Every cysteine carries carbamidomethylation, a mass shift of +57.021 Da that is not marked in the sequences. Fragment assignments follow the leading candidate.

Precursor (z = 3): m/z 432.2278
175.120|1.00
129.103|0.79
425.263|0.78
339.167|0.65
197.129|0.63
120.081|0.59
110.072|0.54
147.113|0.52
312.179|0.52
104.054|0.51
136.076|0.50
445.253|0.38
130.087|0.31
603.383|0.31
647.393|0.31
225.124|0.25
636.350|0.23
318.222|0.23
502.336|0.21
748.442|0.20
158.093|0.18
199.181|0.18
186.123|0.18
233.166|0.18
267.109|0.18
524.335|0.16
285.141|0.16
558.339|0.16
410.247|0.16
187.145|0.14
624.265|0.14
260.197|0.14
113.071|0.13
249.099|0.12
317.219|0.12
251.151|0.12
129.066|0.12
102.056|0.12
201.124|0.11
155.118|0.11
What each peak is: 175.120 (y1 +R), 445.253 (y4 +AQA), 558.339 (y5 +L), 267.109 (b2 +EH), 624.265 (b5 +VEE), 158.093 (y1-NH3), 249.099 (b2-H2O), 102.056 (a1), 110.072 (Imm-H)
Proposed peptide: EHVEEILAQAR
Confidence: 0.99
Not ruled out: n/a
Modifications: none
Molecular formula: C55H91N17O19
Precursor error: -4.7 ppm
Bonds covered: 5 of 10
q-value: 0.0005
Protein: Large ribosomal subunit protein uL15m (mrpl10, Q7SB98)
Species: Neurospora crassa
Observed mass: 1293.662 Da

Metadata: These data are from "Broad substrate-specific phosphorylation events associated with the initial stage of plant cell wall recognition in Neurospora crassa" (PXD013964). Organism(s): Neurospora crassa. Experimental condition: strain: FGSC 2489; genotype: wild type; medium: Vogel's salts, pre-grown on 2% sucrose; treatment: D-xylose; dose: 2 mM; time: 2 minute. The protein sample was treated with trypsin for digestion. Mass spectrometer: Q Exactive.